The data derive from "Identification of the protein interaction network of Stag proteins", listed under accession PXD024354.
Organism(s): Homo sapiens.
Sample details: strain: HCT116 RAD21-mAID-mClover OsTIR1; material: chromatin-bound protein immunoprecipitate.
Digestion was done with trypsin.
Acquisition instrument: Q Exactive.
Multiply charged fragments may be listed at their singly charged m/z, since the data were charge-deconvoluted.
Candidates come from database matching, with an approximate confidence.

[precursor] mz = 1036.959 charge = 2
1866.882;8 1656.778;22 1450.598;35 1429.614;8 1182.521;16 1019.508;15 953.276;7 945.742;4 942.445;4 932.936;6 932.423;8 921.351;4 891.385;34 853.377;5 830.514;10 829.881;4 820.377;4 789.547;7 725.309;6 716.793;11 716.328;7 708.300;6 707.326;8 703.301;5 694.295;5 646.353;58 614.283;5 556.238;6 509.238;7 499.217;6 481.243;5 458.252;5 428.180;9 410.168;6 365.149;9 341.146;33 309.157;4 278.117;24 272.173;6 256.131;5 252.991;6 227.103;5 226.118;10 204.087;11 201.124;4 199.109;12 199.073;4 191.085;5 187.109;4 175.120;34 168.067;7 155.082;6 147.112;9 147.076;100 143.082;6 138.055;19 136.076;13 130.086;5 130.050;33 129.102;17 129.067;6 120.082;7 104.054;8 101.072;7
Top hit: GDPTGAGPEASLEPGADSVSMQ
Probability correct: 0.90
Modified residues: none | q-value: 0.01 | Protein: RNA-binding protein 10 (RBM10, P98175) | Protein positions: 473-494 | Protein's organism: Homo sapiens | Specificity: one end was not made by the enzyme | Residues the ladder does not order: G1-G5, P8-A10, S11-E13, P14-V19
Fragment annotation:
101.072,imm. Q
104.054,imm. M
129.067,y1-H2O
130.050,y1-NH3
147.076,y1
226.118,int. AGP
256.131,int. PTG
278.117,y2
341.146,int. PGAD
365.149,y3
410.168,b5-H2O
428.180,b5
481.243,int. PTGAGP
499.217,b6
556.238,b7
853.377,b10
891.385,y9
1182.521,b13